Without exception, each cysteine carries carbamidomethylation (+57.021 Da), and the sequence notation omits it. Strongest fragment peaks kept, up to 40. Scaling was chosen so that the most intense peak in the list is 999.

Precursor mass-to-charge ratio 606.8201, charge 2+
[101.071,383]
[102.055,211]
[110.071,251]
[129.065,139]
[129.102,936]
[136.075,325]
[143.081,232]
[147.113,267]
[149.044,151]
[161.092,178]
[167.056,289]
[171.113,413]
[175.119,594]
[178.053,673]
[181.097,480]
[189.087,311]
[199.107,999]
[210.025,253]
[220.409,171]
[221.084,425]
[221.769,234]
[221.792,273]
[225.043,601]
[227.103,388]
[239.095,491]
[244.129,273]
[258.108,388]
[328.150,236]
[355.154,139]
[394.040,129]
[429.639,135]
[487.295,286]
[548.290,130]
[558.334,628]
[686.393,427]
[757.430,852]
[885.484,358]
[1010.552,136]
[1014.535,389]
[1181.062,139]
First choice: TPEQAQAALQR [firm]
Modified residues: none; Chemical formula: C50H85N17O18; Mass error: -0.2 ppm; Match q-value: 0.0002; Neutral mass: 1211.626 Da; Order not shown by the fragments: T1-P2, A8-Q10
Annotation: b(2) at 199.107, y(7) at 757.430, y(5) at 558.334, y(1) at 175.119, b(2)-H2O at 181.097, y(6) at 686.393, a(2) at 171.113, y(9) at 1014.535, immonium Q at 101.071, y(8) at 885.484, y(4) at 487.295, b(3) at 328.150, immonium E at 102.055

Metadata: Peptides were produced with trypsin as the protease. Acquisition was done on Orbitrap Fusion. Fragment m/z values are singly charged equivalents where a charge could be assigned, and as recorded otherwise.